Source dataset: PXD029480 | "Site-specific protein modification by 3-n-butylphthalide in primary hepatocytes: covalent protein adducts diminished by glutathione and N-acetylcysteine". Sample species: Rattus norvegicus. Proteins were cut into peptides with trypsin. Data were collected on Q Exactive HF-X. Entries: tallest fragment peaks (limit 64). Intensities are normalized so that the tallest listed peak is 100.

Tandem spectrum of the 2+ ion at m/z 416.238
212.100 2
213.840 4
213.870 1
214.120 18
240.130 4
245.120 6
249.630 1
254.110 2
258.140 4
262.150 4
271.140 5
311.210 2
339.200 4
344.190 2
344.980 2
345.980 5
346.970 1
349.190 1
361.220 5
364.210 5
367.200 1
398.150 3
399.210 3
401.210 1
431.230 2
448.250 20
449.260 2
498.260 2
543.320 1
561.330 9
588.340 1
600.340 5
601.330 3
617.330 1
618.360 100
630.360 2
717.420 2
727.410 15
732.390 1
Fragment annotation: 262.150: y2 +SR, 361.220: y3 +V, 448.250: y4 +S, 561.330: y5 +L, 618.360: y6 +G, 717.420: y7 +V, 214.120: b2 +NV, 271.140: b3 +G, 245.120: y2-17, 344.190: y3-17, 431.230: y4-17, 543.320: y5-18, 600.340: y6-18, 601.330: y6-17, 254.110: b3-17, 367.200: b4-17
Top candidate: NVGLSVSR, confident
Mods: none
Elemental formula: C34H62N12O12
Calculated mass: 830.4610 Da
Matched intensity: 73%
Bond coverage: 6 of 7
Specificity: one end was not made by the enzyme